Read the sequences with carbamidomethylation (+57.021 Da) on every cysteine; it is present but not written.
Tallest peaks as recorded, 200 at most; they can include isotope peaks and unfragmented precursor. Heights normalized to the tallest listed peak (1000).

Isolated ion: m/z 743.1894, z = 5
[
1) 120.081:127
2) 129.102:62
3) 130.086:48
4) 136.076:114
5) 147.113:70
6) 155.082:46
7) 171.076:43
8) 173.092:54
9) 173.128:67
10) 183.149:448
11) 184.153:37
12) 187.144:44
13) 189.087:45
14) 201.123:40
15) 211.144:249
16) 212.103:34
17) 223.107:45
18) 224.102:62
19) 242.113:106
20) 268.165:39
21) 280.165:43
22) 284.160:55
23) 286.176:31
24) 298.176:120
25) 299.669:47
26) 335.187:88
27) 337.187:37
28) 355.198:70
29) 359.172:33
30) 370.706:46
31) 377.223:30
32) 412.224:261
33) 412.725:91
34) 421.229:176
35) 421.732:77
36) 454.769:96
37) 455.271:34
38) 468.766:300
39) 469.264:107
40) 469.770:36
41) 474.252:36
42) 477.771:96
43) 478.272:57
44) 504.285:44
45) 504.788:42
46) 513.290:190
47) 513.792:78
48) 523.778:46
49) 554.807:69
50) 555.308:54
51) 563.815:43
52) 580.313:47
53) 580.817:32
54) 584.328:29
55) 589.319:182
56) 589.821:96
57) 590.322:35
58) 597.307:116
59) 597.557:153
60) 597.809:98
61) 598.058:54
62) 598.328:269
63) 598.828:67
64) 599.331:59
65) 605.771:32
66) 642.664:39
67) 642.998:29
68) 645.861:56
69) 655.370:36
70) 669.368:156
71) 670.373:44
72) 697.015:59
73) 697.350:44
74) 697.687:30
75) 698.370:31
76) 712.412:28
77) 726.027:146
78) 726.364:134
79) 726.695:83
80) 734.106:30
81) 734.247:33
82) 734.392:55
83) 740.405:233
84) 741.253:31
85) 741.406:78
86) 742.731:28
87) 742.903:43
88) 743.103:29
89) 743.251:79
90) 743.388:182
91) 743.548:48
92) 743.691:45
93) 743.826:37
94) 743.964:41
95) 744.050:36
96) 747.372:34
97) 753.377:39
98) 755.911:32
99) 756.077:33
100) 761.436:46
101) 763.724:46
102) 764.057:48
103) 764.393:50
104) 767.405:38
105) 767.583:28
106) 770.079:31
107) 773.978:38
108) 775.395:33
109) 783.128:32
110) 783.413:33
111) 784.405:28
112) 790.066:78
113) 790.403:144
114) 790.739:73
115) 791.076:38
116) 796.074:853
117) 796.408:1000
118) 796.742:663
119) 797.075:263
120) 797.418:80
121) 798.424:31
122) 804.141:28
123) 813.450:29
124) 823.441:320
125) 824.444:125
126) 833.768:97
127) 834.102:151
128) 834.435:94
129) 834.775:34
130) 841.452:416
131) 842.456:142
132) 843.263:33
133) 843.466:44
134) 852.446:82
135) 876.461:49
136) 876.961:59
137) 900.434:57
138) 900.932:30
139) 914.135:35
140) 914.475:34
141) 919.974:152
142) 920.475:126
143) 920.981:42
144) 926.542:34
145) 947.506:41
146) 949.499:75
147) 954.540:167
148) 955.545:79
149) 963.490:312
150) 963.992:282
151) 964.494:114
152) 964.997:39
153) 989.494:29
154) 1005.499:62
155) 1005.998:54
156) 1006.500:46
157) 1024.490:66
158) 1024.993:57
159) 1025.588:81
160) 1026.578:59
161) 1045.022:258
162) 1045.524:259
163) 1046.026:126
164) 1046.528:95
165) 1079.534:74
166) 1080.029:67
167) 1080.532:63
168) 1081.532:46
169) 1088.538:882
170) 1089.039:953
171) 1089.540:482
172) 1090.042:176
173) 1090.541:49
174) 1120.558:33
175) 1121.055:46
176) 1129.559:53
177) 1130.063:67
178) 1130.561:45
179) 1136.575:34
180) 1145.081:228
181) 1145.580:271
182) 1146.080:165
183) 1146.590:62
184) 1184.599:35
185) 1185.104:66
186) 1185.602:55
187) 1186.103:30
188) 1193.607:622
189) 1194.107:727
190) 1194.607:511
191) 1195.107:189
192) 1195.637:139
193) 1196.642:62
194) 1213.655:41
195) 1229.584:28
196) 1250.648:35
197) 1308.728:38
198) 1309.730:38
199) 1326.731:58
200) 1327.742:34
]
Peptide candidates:
1) RLAQEAATLATSLPLSYSSSVFVRTDADRLDVMK [fairly confident]
Theoretical neutral mass: 3710.9302 Da | Explained intensity: 80% | Bonds covered: 20 of 33 | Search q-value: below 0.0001 | Protein's organism: Trichoplusia ni | Order not shown by the fragments: R1-E5, S19-V21, F22-D26, R29-D31, V32-M33
Labelled peaks:
ion	m/z
immonium F	120.08
y1-H2O	129.10
y1-NH3	130.09
immonium Y	136.08
y1	147.11
int. AT-H2O	155.08
int. TS-H2O	171.08
int. AT	173.09
int. SL-CO	173.13
int. LP-CO	183.15
int. LP-CO M+1	184.15
int. TS	189.09
int. SL	201.12
int. LP	211.14
int. ATL-H2O	268.17
int. SLP-H2O	280.17
int. ATL	286.18
int. SLP	298.18
b5^2	299.67
b6^2	335.19
b7^2	370.71
y3	377.22
b8-H2O^2	412.22
b8-H2O^2 M+1	412.73
b8^2	421.23
b8^2 M+1	421.73
b9-H2O^2	468.77
b9-H2O^2 M+1	469.26
b9-H2O^2 M+2	469.77
y8^2	474.25
b9^2	477.77
b9^2 M+1	478.27
b10-H2O^2	504.29
b10-H2O^2 M+1	504.79
b10^2	513.29
b10^2 M+1	513.79
b11-H2O^2	554.81
b11-H2O^2 M+1	555.31
b11^2	563.82
b5	598.33
b5 M+1	599.33
y17^3	642.66
y17^3 M+1	643.00
b6	669.37
b6 M+1	670.37
y18^3	697.02
y18^3 M+1	697.35
y18^3 M+2	697.69
a7	712.41
y19^3	726.03
y19^3 M+1	726.36
y19^3 M+2	726.70
b7	740.41
b7 M+1	741.41
y6	761.44
y20^3	763.72
y20^3 M+1	764.06
y20^3 M+2	764.39
y13^2	783.41
y21^3	796.07
y21^3 M+1	796.41
y21^3 M+2	796.74
y21^3 M+3	797.08
b8-H2O	823.44
b8-H2O M+1	824.44
y22^3	833.77
y22^3 M+1	834.10
y22^3 M+2	834.44
y22^3 M+3	834.78
b8	841.45
b8 M+1	842.46
b8 M+2	843.47
y7	876.46
y16^2	919.97
y16^2 M+1	920.48
y16^2 M+2	920.98
a9	926.54
y8	947.51
b9	954.54
b9 M+1	955.55
y17^2	963.49
y17^2 M+1	963.99
y17^2 M+2	964.49
y17^2 M+3	965.00
y18^2	1045.02
y18^2 M+1	1045.52
y18^2 M+2	1046.03
y18^2 M+3	1046.53
y19-H2O^2	1079.53
y19-H2O^2 M+1	1080.03
y19-H2O^2 M+2	1080.53
y19^2	1088.54
y19^2 M+1	1089.04
y19^2 M+2	1089.54
y19^2 M+3	1090.04
y20-NH3^2	1136.58
y20^2	1145.08
y20^2 M+1	1145.58
y20^2 M+2	1146.08
y20^2 M+3	1146.59
y21-H2O^2	1184.60
y21-NH3^2	1185.10
y21-NH3^2 M+1	1185.60
y21-NH3^2 M+2	1186.10
y21^2	1193.61
y21^2 M+1	1194.11
y21^2 M+2	1194.61
y21^2 M+3	1195.11
b12-H2O	1195.64
b12-H2O M+1	1196.64
b12	1213.66
b13-H2O	1308.73
b13-H2O M+1	1309.73
b13	1326.73
b13 M+1	1327.74

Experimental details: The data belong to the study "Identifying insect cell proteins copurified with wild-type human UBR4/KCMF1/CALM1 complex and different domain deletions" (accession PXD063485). Sample origin: Trichoplusia ni. The sample: strain: High Five cells; material: purified recombinant human UBR4/KCMF1/CALM1 complex with copurified insect proteins; extract: HisTrap affinity and size-exclusion purification. The peptides result from digestion with trypsin. Run on Orbitrap Exploris 480, fragmented with HCD.